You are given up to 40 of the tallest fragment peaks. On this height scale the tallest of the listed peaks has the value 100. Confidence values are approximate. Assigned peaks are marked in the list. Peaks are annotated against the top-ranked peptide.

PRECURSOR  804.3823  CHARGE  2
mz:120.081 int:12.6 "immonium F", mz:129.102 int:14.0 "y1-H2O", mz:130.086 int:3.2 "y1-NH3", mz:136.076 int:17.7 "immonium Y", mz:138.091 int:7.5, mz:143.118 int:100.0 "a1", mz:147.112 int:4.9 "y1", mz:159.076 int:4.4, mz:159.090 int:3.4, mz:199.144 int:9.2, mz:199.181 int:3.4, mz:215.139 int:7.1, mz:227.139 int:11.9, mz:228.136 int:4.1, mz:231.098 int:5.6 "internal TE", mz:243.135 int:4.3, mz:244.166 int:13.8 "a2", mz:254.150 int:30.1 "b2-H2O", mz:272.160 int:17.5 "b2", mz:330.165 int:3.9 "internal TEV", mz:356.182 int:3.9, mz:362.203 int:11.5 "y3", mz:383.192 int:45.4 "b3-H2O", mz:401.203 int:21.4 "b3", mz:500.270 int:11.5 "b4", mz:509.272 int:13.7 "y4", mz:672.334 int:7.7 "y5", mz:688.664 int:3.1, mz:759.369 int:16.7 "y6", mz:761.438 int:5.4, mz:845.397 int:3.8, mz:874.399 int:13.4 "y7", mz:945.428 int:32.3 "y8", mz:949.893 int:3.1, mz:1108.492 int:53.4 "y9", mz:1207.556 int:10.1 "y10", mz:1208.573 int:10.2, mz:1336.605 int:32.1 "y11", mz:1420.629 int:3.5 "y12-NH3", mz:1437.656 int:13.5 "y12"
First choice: [+57.0215]-ITEVYADSYFNTK
Match confidence: 0.75
Precursor neutral mass: 1606.750 Da

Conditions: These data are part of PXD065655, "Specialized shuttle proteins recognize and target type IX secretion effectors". Sample origin: Flavobacterium johnsoniae. The study asks which PorP/SprF-like shuttle proteins recognize Type B C-terminal domains (CTDs) of type IX secretion substrates in Flavobacterium johnsoniae. Strains producing sfGFP fused to various CTDs, or periplasmic sfGFP as a control, were cross-linked and anti-GFP pull-downs were analysed by label-free quantitative proteomics, with three biological replicates each injected three times. Conditions of this sample: strain: CJ1827 (streptomycin-resistant derivative of ATCC 17061); material: cell lysate; medium: Casitone Yeast Extract (CYE); extract: anti-GFP co-immunoprecipitation after DSSO cross-linking. Digestion protease: trypsin. The instrument was Q Exactive Plus. Fragments with a clear isotope pattern were recalculated as singly charged ions.